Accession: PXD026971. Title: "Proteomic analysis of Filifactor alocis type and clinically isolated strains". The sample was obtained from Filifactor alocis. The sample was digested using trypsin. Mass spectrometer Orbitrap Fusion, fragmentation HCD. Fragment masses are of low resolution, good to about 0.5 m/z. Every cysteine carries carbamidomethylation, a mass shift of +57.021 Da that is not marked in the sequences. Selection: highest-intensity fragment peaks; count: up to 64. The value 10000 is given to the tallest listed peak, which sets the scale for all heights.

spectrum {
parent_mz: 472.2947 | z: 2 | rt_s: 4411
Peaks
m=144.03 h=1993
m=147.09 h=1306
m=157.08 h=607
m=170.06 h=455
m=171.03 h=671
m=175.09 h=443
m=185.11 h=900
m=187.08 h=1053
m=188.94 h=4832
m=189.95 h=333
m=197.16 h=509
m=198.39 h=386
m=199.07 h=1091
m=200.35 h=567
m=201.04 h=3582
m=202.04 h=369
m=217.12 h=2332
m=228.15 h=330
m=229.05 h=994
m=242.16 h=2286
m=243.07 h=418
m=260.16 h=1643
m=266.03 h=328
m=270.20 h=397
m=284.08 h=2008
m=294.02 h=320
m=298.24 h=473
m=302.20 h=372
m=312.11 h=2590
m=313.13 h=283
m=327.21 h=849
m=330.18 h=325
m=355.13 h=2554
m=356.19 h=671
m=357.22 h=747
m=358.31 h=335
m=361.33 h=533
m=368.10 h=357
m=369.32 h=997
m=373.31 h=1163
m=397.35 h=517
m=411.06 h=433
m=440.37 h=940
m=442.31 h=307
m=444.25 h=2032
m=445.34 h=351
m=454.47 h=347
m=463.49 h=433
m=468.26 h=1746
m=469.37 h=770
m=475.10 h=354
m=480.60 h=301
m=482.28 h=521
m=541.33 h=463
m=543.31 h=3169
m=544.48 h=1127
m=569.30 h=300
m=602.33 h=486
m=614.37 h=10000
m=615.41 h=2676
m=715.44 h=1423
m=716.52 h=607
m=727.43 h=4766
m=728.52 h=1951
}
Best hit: DTIAVALLK
Chance of being right: 99%
Mass error: -0.1 ppm
Intensity explained: 57%
Cleavages seen: 7 of 8
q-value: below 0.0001
From protein: ABC transporter, solute-binding protein (HMPREF0389_00717, D6GPU4)
Taxon: Filifactor alocis
Measured neutral mass: 942.575 Da
Order taken from the database: D1-T2
Peak assignments: y6 (614.37), a2 (188.94), y7 (727.43), y5 (543.31), y6 M+1 (615.41), b3-H2O (312.11), b2 (217.12), y2-H2O (242.16), y4 (444.25), y7 M+1 (728.52), y2 (260.16), y1 (147.09), y3 (373.31), y5 M+1 (544.48), b2-H2O (199.07), b5-H2O (482.28), a3 (302.20), y4 M+1 (445.34), b3 (330.18)